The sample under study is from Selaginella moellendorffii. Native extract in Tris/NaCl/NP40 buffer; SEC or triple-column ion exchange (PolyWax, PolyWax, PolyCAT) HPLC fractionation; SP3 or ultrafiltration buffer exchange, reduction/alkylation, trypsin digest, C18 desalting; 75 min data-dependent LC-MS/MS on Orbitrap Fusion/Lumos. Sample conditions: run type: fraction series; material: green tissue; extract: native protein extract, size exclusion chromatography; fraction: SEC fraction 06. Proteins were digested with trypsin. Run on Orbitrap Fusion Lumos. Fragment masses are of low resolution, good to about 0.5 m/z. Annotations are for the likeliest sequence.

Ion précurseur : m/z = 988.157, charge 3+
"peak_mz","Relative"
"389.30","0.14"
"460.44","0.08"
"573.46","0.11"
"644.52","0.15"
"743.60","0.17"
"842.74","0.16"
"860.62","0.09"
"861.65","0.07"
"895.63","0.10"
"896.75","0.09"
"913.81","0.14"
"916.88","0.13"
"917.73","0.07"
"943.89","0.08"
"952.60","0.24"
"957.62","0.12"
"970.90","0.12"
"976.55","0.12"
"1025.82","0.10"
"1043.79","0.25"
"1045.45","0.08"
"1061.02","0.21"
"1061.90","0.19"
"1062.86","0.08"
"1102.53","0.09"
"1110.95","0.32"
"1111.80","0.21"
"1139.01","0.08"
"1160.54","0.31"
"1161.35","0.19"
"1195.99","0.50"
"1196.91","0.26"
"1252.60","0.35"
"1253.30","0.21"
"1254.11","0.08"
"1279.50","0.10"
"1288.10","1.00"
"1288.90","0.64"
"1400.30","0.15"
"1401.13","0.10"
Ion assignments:
| m/z | ion |
|---|---|
| 389.30 | y3 +NQK |
| 460.44 | y4 +A |
| 573.46 | y5 +L |
| 644.52 | y6 +A |
| 743.60 | y7 +V |
| 842.74 | y8 +V |
| 913.81 | y9 +A |
| 916.88 | b16^2+ |
| 1025.82 | b18^2+ +AF |
| 1110.95 | b20^2+ +AV |
| 1160.54 | b21^2+ +V |
| 1195.99 | b22^2+ +A |
| 1252.60 | b23^2+ +L |
| 1288.10 | b24^2+ +A |
| 895.63 | y9-H2O |
| 1043.79 | y10-NH3 |
| 943.89 | b17-NH3^2+ |
| 1061.02 | b19^2+ or y10 |
Match: HAGIDPSQVEYYDINEAFAVVALANQK
Estimated probability: 0.90
Elemental formula: C133H200N34O43; Share of listed intensity explained: 56%; Bonds covered: 8 of 26; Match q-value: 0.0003; Residues the ladder does not order: H1-E16, A17-F18, N25-K27